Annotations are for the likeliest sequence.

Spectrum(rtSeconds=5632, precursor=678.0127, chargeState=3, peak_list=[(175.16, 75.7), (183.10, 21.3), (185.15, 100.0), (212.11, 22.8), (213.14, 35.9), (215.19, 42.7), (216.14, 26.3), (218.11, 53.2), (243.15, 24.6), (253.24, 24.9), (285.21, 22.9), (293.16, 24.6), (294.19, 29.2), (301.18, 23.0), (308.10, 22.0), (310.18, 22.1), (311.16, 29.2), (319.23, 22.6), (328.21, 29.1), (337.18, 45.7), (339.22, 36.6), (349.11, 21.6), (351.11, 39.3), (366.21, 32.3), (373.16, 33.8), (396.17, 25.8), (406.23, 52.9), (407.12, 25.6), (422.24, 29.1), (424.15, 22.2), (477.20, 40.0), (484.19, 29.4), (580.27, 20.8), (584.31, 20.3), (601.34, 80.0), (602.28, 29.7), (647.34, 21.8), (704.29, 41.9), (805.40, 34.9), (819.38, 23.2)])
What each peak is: y1 = 175.16, y5 = 601.34, y5^2+ = 301.18, y7 = 819.38, b3 = 337.18, b4 = 484.19, y2-18 = 285.21, y5-17 = 584.31, b2-17 = 183.10, b3-18 = 319.23, b5-17 = 580.27, y5 iso1 = 602.28
Sequence: AQHFIDTLEGTAFPNSKR
Reliability: strong
PTMs: none | Formula: C90H138N26O28 | Calculated monoisotopic mass: 2031.0174 Da | Matched intensity: 31% | Cleavages seen: 5 of 17 | Source protein: Phosphomethylpyrimidine synthase (thiC, Q8X6X9) | Protein positions: 15-32 | Observed mass: 2031.016 Da

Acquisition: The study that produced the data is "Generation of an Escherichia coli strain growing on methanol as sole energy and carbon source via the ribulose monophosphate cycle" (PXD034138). The sample was sourced from Escherichia coli. Sample details: material: cells. The protease here was trypsin. Instrument of acquisition: Orbitrap Fusion Lumos. Expect fragment mass errors of up to 0.5 m/z.